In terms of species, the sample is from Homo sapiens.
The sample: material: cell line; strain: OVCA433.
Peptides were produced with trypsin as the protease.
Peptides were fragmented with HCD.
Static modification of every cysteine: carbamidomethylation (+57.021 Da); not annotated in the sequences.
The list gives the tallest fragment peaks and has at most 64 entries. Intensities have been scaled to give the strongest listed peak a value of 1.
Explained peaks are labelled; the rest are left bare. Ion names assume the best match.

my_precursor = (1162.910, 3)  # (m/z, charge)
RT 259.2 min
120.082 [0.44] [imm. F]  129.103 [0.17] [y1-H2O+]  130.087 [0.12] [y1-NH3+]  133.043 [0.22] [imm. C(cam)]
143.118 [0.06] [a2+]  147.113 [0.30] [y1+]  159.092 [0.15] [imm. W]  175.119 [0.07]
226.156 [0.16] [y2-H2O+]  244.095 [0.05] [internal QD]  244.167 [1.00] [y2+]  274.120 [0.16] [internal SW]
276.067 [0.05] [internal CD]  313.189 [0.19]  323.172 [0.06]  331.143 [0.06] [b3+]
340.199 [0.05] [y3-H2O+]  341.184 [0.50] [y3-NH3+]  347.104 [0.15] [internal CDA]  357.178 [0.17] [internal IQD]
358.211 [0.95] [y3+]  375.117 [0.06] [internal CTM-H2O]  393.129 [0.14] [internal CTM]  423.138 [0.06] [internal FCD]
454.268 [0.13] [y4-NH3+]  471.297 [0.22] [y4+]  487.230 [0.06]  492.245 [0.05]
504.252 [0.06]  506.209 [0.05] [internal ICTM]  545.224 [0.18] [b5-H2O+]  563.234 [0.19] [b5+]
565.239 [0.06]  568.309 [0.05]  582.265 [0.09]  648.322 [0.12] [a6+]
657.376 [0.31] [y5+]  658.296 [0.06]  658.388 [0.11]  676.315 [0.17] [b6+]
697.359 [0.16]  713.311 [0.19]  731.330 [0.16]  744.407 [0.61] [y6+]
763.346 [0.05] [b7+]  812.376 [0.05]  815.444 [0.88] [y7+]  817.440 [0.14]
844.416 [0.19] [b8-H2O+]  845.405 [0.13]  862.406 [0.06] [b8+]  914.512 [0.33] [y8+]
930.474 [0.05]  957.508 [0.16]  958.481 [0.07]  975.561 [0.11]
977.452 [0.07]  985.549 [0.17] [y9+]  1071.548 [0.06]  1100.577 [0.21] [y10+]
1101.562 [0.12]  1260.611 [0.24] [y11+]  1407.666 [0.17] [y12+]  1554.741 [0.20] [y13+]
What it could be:
#1 GICTMISVNPSGVIQDFIFFCDAVASWINPK, 0.99
Monoisotopic mass: 3485.6822 Da
Protein's organism: Homo sapiens
Observed mass: 3485.708 Da
Stretches of unproven order: G1-C3, T4-M5, N9-I18